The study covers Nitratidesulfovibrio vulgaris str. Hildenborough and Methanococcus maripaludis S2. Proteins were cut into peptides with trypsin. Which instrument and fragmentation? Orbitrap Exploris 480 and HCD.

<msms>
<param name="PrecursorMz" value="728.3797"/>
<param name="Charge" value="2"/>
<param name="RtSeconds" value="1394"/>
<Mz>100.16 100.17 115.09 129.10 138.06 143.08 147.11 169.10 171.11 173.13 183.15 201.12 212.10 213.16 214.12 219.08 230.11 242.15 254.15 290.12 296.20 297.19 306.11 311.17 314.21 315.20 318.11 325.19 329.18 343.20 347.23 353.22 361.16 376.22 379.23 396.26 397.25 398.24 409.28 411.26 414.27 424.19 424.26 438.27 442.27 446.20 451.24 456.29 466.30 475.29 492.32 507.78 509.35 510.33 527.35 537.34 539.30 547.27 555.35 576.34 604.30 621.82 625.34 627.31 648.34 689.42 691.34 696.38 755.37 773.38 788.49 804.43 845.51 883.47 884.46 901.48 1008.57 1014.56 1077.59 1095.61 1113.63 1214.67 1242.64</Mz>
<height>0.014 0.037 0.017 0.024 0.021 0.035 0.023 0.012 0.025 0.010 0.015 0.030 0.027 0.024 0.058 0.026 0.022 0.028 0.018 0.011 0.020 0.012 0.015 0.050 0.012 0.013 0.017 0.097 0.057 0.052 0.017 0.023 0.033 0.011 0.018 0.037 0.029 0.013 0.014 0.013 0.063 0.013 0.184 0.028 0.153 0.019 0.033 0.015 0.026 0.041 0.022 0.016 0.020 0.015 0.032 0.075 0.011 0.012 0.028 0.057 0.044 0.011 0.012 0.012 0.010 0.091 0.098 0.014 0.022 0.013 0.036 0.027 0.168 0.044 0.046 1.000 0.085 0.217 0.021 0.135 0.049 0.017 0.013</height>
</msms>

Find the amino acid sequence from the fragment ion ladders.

The precursor ion at m/z 728.3797 carries charge 2+, so its neutral mass is 1454.745 Da.

y series read C-terminus first; origin at water plus a proton (19.018):
y1 147.11: +128.09 = K
y3 347.23: +200.12 = maybe L/I + S, or T + V; order not shown
y 475.29: +128.06 = maybe Q, or A + G; order not shown
y 576.34: +101.05 = T
y 689.42: +113.08 = L/I
y 788.49: +99.07 = V
y 845.51: +57.02 = G
y 1008.57: +163.06 = Y
y 1095.61: +87.04 = S
y 1242.64: +147.03 = M(+15.99)
From the end of the y ladder to the whole peptide (MH+): 213.11 = maybe G + R, or N + V; order not shown

Reading the b ions from the N-terminus, with a proton (1.007) as the start:
b2 143.08: +142.07 = perhaps A + A
b3 214.12: +71.04 = A
b4 361.16: +147.04 = M(+15.99)

So far the sequence reads [142.07]AM[Oxidation]SYGVLT[128.06][200.12]K, with masses in place of the unread parts. Mass does not tell L from I, so L stands for either.

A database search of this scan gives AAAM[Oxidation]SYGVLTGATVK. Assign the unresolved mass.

142.07 = AA (calculated 142.074)
128.06 = GA (calculated 128.059)
200.12 = TV (calculated 200.116)
Calculated mass 1454.744 Da; observed 1454.745 Da.

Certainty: very strong, 99%
Explained peaks:
115.09,a2
129.10,y1-H2O
143.08,b2
147.11,y1
212.10,internal-TGA-H2O
214.12,b3
230.11,internal-TGA
290.12,internal-AAM[Oxidation]
296.20,internal-VLT-H2O
306.11,internal-AM[Oxidation]S
314.21,internal-VLT
329.18,internal-GATV
343.20,internal-LTGA
347.23,y3
361.16,b4
475.29,y5
539.30,y11-H2O^2
576.34,y6
621.82,y12^2
648.34,y13-H2O^2
689.42,y7
696.38,p-CH4SO^2
788.49,y8
845.51,y9
1008.57,y10
1077.59,y11-H2O
1095.61,y11
1242.64,y12